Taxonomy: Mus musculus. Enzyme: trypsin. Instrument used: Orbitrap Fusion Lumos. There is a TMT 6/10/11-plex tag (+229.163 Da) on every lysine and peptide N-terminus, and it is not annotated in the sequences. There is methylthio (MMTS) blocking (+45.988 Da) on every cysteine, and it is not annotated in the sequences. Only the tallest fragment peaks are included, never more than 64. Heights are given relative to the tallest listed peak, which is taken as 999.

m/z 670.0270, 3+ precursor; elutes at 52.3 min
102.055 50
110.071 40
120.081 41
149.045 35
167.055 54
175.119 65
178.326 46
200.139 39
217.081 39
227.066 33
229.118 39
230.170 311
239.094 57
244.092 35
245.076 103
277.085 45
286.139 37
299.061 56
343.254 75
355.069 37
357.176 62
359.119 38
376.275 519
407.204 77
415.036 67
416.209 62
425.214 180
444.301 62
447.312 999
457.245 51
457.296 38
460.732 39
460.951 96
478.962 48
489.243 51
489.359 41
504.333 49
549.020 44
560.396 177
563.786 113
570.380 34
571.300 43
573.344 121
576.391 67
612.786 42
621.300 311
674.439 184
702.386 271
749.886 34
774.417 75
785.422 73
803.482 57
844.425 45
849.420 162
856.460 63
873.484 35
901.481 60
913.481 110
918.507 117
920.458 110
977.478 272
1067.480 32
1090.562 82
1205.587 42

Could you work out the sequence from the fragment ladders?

With m/z 670.0270 and charge 3+, the precursor has a neutral mass of 2007.059 Da.

The y ions, taken from the C-terminus, build up from water plus a proton (19.018):
y1 376.275: +357.257 = K(+229.16)
y2 447.312: +71.037 = A
y3 560.396: +113.084 = L/I
y4 674.439: +114.043 = N
y5 803.482: +129.043 = E
y6 918.507: +115.025 = D
Going from the last y ion to the whole peptide (MH+): 1089.56 = residues not identified by this step

The b ions, taken from the N-terminus, build up from a proton (1.007):
b1 343.254: +342.247 = L/I with the terminal +229.16
b2 444.301: +101.047 = T
b3 573.344: +129.043 = E
b4 702.386: +129.042 = E
b5 849.420: +147.034 = M(+15.99)
b6 920.458: +71.038 = A
b7 977.478: +57.020 = G
b8 1090.562: +113.084 = L/I
b9 1205.587: +115.025 = D

The peptide in the match is LTEEM[+15.9949]AGLDENIAK, at 2007.060 Da by calculation. Note that the steps do not separate L from I.

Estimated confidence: near certain
Identified fragments: 102.055 = Imm-E, 217.081 = int. DE-CO, 227.066 = int. DE-H2O, 229.118 = int. LD, 230.170 = tag ion, 244.092 = int. EN, 245.076 = int. DE, 277.085 = int. EM[+15.9949], 286.139 = int. GLD, 343.254 = b1, 357.176 = int. ENI, 359.119 = int. DEN, 376.275 = y1, 444.301 = b2, 447.312 = y2, 560.396 = y3, 573.344 = b3, 674.439 = y4, 702.386 = b4, 785.422 = b5-CH4SO, 803.482 = y5, 849.420 = b5, 856.460 = b6-CH4SO, 901.481 = y6-NH3, 913.481 = b7-CH4SO, 918.507 = y6, 920.458 = b6, 977.478 = b7, 1090.562 = b8, 1205.587 = b9